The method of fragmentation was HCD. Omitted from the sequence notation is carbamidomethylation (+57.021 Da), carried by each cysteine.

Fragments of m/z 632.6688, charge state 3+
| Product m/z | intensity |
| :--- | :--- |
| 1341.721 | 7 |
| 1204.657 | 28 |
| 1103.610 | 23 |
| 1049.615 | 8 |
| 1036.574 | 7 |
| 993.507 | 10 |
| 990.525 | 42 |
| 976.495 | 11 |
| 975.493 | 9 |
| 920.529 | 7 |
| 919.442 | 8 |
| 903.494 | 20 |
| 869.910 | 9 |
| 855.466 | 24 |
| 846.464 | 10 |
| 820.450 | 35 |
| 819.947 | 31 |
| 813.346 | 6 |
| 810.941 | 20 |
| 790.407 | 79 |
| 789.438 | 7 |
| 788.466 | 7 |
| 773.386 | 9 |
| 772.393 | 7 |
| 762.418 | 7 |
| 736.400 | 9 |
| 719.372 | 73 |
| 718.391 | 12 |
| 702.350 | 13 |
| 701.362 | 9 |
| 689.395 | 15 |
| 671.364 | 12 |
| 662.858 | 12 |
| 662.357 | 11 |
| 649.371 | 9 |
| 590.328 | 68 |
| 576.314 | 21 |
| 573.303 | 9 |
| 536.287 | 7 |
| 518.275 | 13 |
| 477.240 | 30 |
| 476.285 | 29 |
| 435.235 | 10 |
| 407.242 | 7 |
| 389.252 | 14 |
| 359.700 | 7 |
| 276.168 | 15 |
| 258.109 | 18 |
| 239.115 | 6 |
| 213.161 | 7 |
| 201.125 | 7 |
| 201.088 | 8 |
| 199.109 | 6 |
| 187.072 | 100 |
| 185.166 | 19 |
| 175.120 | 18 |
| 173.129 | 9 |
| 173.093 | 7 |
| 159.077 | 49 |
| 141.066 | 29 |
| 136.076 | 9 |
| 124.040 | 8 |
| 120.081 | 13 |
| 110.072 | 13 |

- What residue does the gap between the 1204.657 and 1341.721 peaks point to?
  Subtraction gives 137.064, which matches the residue mass of histidine (H) (137.059).

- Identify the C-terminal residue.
  Arginine, i.e. R.

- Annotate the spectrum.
  175.120 y1, 276.168 y2, 389.252 y3, 476.285 y4, 590.328 y5, 719.372 y6, 790.407 y7, 903.494 y8, 990.525 y9, 1103.610 y10, 1204.657 y11, 1341.721 y12, 671.364 y12(2+), 819.947 y15(2+), 855.466 y16(2+), 187.072 b2, 258.109 b3, 993.507 b10, 573.303 y5-NH3, 701.362 y6-H2O, 702.350 y6-NH3, 772.393 y7-H2O, 773.386 y7-NH3, 662.357 y12-H2O(2+), 762.418 y14-H2O(2+), 810.941 y15-H2O(2+), 846.464 y16-H2O(2+), 975.493 b10-H2O, 159.077 a2, 173.093 EA-CO internal, 173.129 SL-CO internal, 201.088 EA internal, 201.125 SL internal, 239.115 HT internal, 435.235 PSLH internal, 536.287 PSLHT internal, 649.371 PSLHTL internal, 110.072 Imm-H, 662.858 y12-H2O(2+) isotope, 820.450 y15(2+) isotope

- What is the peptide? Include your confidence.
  {"GEAPSLHTLSLAENSLTR": "confident"}

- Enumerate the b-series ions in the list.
  b2, b3 and b10.

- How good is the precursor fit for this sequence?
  +5.1 ppm, based on a calculated m/z of 632.6656.

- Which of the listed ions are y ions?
  y1, y2, y3, y4, y5, y6, y7, y8, y9, y10, y11, y12, y15 and y16.

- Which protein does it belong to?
  Transforming growth factor beta activator LRRC32 (LRRC32, Q14392), residues 146 to 163.